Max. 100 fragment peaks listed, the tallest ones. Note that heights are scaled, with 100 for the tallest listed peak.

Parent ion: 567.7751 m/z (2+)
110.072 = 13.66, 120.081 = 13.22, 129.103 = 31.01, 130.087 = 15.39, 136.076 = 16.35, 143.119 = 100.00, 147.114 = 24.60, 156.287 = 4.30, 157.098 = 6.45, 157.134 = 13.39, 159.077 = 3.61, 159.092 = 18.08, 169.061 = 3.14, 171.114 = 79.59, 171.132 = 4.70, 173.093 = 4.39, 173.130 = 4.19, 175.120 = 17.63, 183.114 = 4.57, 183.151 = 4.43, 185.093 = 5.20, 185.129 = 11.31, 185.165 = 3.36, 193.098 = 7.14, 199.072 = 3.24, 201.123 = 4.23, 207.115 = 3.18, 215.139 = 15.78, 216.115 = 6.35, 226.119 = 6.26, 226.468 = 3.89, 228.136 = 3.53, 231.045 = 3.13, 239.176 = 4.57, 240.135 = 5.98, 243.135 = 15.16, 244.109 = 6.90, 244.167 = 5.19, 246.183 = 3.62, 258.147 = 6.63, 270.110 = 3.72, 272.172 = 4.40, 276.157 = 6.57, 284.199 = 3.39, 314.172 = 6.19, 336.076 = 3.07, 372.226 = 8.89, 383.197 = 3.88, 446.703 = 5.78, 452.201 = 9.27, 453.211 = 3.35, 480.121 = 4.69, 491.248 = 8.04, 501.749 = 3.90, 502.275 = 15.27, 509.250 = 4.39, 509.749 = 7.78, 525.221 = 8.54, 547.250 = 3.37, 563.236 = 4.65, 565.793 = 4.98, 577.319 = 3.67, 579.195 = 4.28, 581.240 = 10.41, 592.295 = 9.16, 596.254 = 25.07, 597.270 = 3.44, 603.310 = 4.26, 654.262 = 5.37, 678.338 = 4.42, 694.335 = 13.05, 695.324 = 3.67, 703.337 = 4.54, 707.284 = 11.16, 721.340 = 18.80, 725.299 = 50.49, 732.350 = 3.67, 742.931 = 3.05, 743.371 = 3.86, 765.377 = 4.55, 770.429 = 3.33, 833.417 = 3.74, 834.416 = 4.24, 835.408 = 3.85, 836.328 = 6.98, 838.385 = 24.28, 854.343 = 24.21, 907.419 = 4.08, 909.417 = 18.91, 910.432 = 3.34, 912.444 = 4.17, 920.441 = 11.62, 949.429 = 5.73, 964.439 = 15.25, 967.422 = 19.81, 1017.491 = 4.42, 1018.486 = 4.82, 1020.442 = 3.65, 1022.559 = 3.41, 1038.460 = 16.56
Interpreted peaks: 147.114 -> y1 | 276.157 -> y2 | 491.248 -> y4 | 592.295 -> y5 | 721.340 -> y6 | 907.419 -> y7 | 964.439 -> y8 | 171.114 -> b2 | 228.136 -> b3 | 129.103 -> y1-H2O | 130.087 -> y1-NH3 | 258.147 -> y2-H2O | 143.119 -> a2 | 159.092 -> imm W
ID: GLGWETNTEK
Est. probability: 99%
Molecular formula: C49H75N13O18 | Monoisotopic mass: 1133.5353 Da | Precursor error: +0.3 ppm | Cleavages seen: 7 of 9 | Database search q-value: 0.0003 | Residues whose order the peaks leave open: G1-L2, N7-T8

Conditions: Enzyme: trypsin. Fragmentation type: HCD.